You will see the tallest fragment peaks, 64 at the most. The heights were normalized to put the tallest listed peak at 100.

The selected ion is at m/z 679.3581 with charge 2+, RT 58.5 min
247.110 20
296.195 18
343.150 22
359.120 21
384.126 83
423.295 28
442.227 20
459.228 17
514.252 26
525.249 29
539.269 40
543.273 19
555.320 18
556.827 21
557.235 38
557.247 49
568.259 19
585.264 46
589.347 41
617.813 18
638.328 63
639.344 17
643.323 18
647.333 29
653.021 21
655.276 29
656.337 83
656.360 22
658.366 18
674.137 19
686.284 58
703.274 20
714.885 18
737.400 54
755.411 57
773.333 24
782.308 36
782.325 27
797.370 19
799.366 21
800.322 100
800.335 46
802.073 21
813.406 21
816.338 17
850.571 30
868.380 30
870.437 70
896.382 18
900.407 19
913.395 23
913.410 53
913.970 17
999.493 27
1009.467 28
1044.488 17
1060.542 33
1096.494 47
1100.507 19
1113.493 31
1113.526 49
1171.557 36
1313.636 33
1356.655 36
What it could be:
- VTLPNMVDENLL	0.99
Calculated monoisotopic mass: 1356.6959 Da | Intensity explained: 29% | Bonds covered: 6 of 11 | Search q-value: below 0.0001 | Protein match: Urocanate hydratase (hutU, A0A3M7LAC7) | Organism: Chryseobacterium nematophagum | Residues the ladder does not order: V1-L3, P4-M6
Annotation: 1044.488 y9+, 656.337 b6+, 755.411 b7+, 870.437 b8+, 999.493 b9+, 1113.526 b10+, 296.195 b3-H2O+, 638.328 b6-H2O+, 737.400 b7-H2O+, 1096.494 b10-NH3+, 359.120 int(DEN), 557.235 int(PNMVD), 686.284 int(PNMVDE)

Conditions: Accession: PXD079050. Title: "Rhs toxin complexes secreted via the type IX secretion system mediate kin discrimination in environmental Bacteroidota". Sample species: Chryseobacterium nematophagum. Conditions of this sample: material: culture supernatant (secreted proteins); time: overnight culture; extract: TCA precipitation. The enzyme used for digestion was trypsin. The mass spectrometer was timsTOF HT.